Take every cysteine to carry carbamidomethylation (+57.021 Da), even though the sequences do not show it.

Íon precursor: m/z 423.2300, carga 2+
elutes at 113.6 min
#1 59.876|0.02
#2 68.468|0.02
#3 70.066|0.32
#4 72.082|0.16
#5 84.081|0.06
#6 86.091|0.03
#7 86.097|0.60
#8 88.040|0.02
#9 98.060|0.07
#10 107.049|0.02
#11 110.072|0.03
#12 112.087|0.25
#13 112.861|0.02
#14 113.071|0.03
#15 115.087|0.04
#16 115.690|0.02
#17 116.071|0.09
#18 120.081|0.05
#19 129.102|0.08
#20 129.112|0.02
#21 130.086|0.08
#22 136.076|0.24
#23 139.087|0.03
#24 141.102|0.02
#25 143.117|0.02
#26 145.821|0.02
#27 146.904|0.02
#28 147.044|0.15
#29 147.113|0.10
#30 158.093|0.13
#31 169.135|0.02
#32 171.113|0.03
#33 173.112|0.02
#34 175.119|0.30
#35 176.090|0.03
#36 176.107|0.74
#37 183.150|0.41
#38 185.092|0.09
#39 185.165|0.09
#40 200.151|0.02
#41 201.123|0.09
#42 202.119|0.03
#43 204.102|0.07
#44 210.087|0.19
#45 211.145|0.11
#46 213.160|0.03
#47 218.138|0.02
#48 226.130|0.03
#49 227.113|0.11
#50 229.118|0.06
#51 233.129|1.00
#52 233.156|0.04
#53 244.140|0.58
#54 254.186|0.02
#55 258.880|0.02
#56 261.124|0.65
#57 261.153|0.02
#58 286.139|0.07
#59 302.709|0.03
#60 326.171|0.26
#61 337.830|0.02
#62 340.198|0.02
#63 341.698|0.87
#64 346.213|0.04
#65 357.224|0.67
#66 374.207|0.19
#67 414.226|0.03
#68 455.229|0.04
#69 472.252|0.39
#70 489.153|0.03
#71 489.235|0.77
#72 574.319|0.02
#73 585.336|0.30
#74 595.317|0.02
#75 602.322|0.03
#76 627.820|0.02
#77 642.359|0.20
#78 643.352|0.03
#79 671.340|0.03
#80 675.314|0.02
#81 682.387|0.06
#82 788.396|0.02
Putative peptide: YPLEPAR, leaning, 75%
Peak annotations: 233.129 -> a2, 341.698 -> y6²⁺, 261.124 -> b2, 86.097 -> L/I immonium, 183.150 -> int. PL-CO, 472.252 -> y4, 70.066 -> P immonium, 175.119 -> y1, 585.336 -> y5, 112.087 -> R-NH3 immonium, 136.076 -> Y immonium, 374.207 -> b3, 158.093 -> y1-NH3, 211.145 -> int. PL, 682.387 -> y6, 346.213 -> a3, 455.229 -> y4-NH3, 671.340 -> b6, 414.226 -> prec-H2O²⁺, 129.112 -> R immonium

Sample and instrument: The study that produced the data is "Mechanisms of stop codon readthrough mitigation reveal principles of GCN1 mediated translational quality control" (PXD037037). The study covers Caenorhabditis elegans and Homo sapiens. The proteins had been digested by trypsin. Acquisition details: instrument Q Exactive HF, fragmentation HCD.